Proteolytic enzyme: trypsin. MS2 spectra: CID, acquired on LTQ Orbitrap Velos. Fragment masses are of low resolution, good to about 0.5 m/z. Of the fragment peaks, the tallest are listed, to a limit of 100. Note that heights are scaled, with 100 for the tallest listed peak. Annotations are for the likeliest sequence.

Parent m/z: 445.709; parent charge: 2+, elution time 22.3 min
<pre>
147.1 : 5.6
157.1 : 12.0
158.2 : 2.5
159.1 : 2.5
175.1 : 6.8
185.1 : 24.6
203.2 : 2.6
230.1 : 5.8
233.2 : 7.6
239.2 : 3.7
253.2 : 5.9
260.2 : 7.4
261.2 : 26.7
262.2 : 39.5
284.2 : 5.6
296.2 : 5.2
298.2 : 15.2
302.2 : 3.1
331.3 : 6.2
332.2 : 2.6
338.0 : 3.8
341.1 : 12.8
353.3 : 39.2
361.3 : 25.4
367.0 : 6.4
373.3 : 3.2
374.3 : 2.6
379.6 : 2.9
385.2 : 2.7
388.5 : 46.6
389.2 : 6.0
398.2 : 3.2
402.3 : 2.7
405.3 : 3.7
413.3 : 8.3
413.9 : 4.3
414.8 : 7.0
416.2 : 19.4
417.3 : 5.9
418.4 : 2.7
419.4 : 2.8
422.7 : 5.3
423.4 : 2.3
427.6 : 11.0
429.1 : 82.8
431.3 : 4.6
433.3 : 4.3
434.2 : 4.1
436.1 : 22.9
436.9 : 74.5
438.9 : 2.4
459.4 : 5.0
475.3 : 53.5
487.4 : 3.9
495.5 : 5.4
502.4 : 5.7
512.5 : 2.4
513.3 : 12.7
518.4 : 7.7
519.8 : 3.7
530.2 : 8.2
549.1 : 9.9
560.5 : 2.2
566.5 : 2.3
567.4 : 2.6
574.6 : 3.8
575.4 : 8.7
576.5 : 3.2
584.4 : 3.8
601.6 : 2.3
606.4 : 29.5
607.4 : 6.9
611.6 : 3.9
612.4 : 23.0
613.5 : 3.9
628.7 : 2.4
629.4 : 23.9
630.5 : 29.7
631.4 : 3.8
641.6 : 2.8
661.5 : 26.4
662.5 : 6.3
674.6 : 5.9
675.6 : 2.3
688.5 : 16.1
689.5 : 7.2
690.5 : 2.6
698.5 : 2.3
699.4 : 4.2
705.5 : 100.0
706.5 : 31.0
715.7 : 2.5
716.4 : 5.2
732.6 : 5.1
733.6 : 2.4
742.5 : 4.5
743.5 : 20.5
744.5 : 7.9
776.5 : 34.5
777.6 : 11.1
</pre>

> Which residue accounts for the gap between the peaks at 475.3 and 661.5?
A gap of 186.2 fits tryptophan (W), residue mass 186.1.

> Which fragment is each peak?
y1 (175.1), y2 (262.2), y3 (361.3), y4 (475.3), y5 (661.5), y6 (776.5), b3 (230.1), b4 (416.2), b5 (530.2), b6 (629.4), b7 (716.4), y1-H2O (157.1), b4-H2O (398.2), b5-NH3 (513.3), b6-NH3 (612.4), b7-NH3 (699.4), p-H2O++ (436.9), b6-NH3 isotope (613.5), y5 isotope (662.5), y6 isotope (777.6)

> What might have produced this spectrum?
GGDWNVSR - confident

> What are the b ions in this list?
b3, b4, b5, b6 and b7.